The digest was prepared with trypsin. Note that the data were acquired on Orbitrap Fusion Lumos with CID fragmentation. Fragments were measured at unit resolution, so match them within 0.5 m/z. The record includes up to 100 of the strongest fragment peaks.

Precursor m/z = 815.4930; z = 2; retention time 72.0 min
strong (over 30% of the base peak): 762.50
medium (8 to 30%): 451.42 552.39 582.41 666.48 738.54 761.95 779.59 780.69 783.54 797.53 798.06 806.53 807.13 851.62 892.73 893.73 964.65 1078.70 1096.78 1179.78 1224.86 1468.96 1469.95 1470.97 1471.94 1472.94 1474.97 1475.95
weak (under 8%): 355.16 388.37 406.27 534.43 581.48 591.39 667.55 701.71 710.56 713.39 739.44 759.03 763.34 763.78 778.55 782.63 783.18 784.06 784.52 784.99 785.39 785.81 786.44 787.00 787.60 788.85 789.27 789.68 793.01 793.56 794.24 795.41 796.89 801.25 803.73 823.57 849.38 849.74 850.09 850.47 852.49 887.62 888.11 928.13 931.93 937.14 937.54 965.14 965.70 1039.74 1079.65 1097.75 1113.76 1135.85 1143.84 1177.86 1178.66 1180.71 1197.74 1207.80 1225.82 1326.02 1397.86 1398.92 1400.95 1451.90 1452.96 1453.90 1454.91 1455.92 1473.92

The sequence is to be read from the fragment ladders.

The 2+ precursor at m/z 815.4930 corresponds to a neutral mass of 1628.971 Da.

y ladder from the C-terminus, baseline water + proton = 19.018:
y1 451.42: +432.40 = K(+304.21)
y2 552.39: +100.97 = T
y3 666.48: +114.09 = N
y4 779.59: +113.11 = L/I
y5 892.73: +113.14 = L/I
y6 1039.74: +147.01 = F
y7 1096.78: +57.04 = G
y8 1224.86: +128.08 = Q
Going from the last y ion to the whole peptide (MH+): 405.12 = T with the terminal +304.21

The b-ion series, read from the N-terminus, with a start of 1.007 (one proton):
b1 406.27: +405.26 = T with the terminal +304.21
b3 591.39: +185.12 = a gap, perhaps A + N, or G + Q
b4 738.54: +147.15 = F
b5 851.62: +113.08 = L/I
b6 964.65: +113.03 = L/I
b7 1078.70: +114.05 = N
b8 1179.78: +101.08 = T
Spacing between the final b ion and MH+ minus water: 432.19 = K(+304.21)

The matched sequence, (+304.21)-TQGFILNTK(+304.21), has a theoretical mass of 1628.975 Da. The mass differences alone cannot distinguish L from I.

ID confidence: firm, 99%
Peaks accounted for: {"b1": 406.27, "y1": 451.42, "y2": 552.39, "b3": 591.39, "y3": 666.48, "y3 iso1": 667.55, "b4": 738.54, "b4 iso1": 739.44, "y4-NH3": 762.50, "y4-NH3 iso1": 763.34, "y4": 779.59, "y4 iso1": 780.69, "p-H2O++": 806.53, "a5": 823.57, "b5": 851.62, "b5 iso1": 852.49, "y5": 892.73, "b6": 964.65, "y6": 1039.74, "b7": 1078.70, "y7": 1096.78, "y7 iso1": 1097.75, "b8": 1179.78, "b8 iso1": 1180.71, "y8-NH3": 1207.80, "y8": 1224.86, "y8 iso1": 1225.82}